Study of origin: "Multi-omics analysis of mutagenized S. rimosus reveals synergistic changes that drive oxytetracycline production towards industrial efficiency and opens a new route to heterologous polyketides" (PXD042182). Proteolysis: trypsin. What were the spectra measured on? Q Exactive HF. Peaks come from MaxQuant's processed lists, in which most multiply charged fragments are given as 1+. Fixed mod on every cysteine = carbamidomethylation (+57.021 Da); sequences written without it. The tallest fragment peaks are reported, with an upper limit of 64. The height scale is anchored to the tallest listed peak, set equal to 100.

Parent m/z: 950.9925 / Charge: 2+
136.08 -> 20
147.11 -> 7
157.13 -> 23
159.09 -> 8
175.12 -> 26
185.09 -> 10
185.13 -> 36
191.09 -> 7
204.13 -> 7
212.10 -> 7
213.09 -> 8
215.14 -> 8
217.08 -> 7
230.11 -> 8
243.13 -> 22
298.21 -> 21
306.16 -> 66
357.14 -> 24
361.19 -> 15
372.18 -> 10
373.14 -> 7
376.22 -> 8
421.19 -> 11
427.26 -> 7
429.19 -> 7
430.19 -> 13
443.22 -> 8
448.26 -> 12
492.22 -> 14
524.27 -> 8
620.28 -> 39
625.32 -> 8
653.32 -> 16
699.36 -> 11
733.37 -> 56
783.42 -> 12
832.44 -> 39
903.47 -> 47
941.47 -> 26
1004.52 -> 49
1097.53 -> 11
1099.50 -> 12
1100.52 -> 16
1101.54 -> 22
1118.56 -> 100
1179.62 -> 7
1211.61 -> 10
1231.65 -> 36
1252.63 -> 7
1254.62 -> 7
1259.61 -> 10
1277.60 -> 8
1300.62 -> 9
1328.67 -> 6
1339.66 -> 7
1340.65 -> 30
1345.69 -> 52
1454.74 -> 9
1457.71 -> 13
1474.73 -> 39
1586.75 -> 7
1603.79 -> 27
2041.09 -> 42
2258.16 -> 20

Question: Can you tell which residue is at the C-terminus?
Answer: Arginine [R].

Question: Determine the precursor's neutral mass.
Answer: 1899.970 Da, the result of (m/z minus 1.00728) times 2.

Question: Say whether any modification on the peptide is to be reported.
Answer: Modifications to report: none.

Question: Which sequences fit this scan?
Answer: ALLEENLNTAVIQADMR
Posterior probability: 99%

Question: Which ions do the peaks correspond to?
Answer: y10 1118.56, y2 306.16, y6 733.37, y12 1345.69, y9 1004.52, y8 903.47, y5 620.28, y13 1474.73, y7 832.44, b2 185.13, y11 1231.65, y14 1603.79, y1 175.12, a2 157.13, y10-NH3 1101.54, LE internal 243.13, b3 298.21, b6-NH3 653.32, y4 492.22, y13-NH3 1457.71, b7 783.42, y3 421.19, LEE internal 372.18, LE-CO internal 215.14, b4 427.26, y14-NH3 1586.75, EEN internal 373.14, y12-NH3 1328.67